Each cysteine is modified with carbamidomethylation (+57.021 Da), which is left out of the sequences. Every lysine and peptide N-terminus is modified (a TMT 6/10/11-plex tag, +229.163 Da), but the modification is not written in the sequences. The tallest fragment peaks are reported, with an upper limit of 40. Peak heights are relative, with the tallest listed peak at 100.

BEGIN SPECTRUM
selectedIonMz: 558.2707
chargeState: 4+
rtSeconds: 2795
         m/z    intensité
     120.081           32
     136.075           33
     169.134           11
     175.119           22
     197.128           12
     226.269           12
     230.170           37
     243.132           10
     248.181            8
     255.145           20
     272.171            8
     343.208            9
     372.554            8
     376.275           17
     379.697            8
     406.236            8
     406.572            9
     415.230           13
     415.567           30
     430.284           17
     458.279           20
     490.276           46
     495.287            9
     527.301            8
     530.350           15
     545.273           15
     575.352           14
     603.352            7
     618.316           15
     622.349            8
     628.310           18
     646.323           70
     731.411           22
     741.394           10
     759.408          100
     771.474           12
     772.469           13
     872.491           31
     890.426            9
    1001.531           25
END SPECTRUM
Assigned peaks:
| m/z | ion |
|---|---|
| 175.119 | y1 +R |
| 272.171 | y2 +P |
| 343.208 | y3 +A |
| 490.276 | y4 +F |
| 458.279 | b2 +LD |
| 618.316 | b3 +C |
| 890.426 | b6 +SQG |
| 255.145 | y2-NH3 |
| 430.284 | a2 |
| 120.081 | imm F |
| 136.075 | imm Y |
| 230.170 | intact tag |
Likeliest peptide: LDCSQGYTEENTIFAPR
Assignment confidence: very high
Chemical formula: C93[13C]4H149N24[15N]O33S; Monoisotopic mass: 2229.0575 Da; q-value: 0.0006; Protein match: Protein PBDC1 (PBDC1, Q9BVG4); Species: Homo sapiens; Observed mass: 2229.054 Da; Stretches of unproven order: L1-D2, S4-G6, Y7-I13

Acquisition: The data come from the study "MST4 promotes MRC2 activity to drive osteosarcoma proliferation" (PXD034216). Source organism: Homo sapiens. Sample details: strain: SaOS-2; material: osteosarcoma cells; tmt mix: MST4 overexpression and empty vector control, three replicates each. Proteolysis: trypsin. Instrument used: Orbitrap Fusion. Fragmentation used: HCD.